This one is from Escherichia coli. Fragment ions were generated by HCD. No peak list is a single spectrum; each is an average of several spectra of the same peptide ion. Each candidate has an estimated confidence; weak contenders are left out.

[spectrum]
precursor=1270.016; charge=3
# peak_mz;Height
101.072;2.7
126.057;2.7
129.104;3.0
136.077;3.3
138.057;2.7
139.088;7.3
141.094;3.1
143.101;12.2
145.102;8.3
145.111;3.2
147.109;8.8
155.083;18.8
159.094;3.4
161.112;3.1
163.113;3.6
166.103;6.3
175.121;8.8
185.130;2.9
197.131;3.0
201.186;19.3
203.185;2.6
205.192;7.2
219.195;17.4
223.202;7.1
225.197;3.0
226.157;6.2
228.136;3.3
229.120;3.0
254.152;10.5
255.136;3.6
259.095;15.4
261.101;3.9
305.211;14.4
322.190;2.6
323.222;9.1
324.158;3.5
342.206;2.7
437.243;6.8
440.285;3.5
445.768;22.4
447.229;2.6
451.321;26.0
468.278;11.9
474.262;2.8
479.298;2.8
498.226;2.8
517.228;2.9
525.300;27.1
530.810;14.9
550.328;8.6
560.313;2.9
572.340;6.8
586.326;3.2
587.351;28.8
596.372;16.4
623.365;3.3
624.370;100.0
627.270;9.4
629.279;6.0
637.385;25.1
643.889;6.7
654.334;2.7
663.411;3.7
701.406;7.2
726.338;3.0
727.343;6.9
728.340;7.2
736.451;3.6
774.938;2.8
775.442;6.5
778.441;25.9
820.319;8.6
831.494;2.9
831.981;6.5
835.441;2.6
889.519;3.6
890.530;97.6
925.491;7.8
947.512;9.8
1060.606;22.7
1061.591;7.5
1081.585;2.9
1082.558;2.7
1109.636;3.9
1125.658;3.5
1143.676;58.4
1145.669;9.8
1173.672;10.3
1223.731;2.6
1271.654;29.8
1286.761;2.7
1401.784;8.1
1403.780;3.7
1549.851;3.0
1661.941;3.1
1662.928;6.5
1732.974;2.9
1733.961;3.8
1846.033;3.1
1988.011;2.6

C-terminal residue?
Lysine, K.

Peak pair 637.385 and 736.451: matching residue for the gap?
The gap amounts to 99.066; the matching residue is valine (V) at residue mass 99.068.

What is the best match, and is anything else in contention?
[iTRAQ8plex]-YGVPPELIIDFLALMGDSSDNIPGVPGVGEK[iTRAQ8plex] [almost certain, 99%]

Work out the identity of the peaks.
136.08 (Y immonium), 155.08 (internal PG), 185.13 (internal LA), 197.13 (internal VP), 226.16 (y1^2), 228.14 (internal NI), 229.12 (internal ID), 254.15 (internal GVP), 305.21 (intact tag), 324.16 (internal PPE), 342.21 (internal IID), 437.24 (y6-17^2), 440.29 (a1), 445.77 (y6^2), 447.23 (internal DFLA), 451.32 (y1), 468.28 (b1), 525.30 (b2), 550.33 (internal PPELI), 572.34 (y9^2), 596.37 (a3), 624.37 (b3), 637.39 (y3), 663.41 (internal PPELII), 736.45 (y4), 890.53 (y6), 947.51 (b6), 1060.61 (b7), 1125.66 (y9-18), 1143.68 (y9), 1173.67 (b8), 1286.76 (b9), 1401.78 (b10), 1661.94 (b12), 1732.97 (b13), 1733.96 (b13 M+1), 1846.03 (b14)

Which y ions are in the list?
y1, y3, y4, y6 and y9.

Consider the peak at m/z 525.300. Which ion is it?
The signal at m/z 525.300 is annotated b2: the first 2 residues (YG), charge 1+.

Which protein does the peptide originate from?
DNA polymerase I (polA, P00582), residues 169 to 199.